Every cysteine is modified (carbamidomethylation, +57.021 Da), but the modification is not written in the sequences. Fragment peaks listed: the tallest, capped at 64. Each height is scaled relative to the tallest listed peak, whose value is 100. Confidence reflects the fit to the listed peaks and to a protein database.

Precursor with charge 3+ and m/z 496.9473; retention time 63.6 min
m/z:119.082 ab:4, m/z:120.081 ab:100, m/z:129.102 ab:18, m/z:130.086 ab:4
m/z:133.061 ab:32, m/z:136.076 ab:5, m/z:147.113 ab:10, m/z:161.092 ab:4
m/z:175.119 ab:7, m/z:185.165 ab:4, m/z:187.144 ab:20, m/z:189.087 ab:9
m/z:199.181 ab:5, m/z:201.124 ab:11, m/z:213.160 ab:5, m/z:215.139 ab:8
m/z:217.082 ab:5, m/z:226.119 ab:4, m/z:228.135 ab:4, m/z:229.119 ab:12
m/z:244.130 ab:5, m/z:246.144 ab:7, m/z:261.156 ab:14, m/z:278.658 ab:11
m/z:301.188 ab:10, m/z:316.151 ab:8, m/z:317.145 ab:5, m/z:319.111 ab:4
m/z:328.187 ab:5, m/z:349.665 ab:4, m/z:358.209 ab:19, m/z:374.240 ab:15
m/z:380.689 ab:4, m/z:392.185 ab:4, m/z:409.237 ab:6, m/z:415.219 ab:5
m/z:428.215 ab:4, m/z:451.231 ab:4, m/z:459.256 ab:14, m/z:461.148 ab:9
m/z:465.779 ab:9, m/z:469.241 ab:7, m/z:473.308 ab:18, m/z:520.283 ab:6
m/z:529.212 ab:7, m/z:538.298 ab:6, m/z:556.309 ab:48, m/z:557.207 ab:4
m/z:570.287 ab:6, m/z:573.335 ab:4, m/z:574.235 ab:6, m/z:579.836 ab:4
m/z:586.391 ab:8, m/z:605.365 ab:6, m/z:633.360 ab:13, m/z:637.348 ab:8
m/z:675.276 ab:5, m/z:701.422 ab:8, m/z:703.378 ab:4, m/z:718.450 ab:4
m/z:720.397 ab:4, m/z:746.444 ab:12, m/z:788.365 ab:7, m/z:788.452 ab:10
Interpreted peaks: 147.113 -> y1+, 261.156 -> y2+, 374.240 -> y3+, 473.308 -> y4+, 586.391 -> y5+, 701.422 -> y6+, 788.452 -> y7+, 189.087 -> b2+, 317.145 -> b3+, 129.102 -> y1-H2O+, 130.086 -> y1-NH3+, 244.130 -> y2-NH3+, 469.241 -> b5-H2O+, 570.287 -> b6-H2O+, 161.092 -> a2+
Interpretation: TSQIGTLSDIVLNK - 0.99
Modifications: none | Chemical formula: C64H113N17O23 | Calculated mass: 1487.8195 Da | Matched intensity: 22% | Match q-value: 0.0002

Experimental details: Proteins were cut into peptides with trypsin. Spectra from Orbitrap Exploris 480, fragmentation method HCD.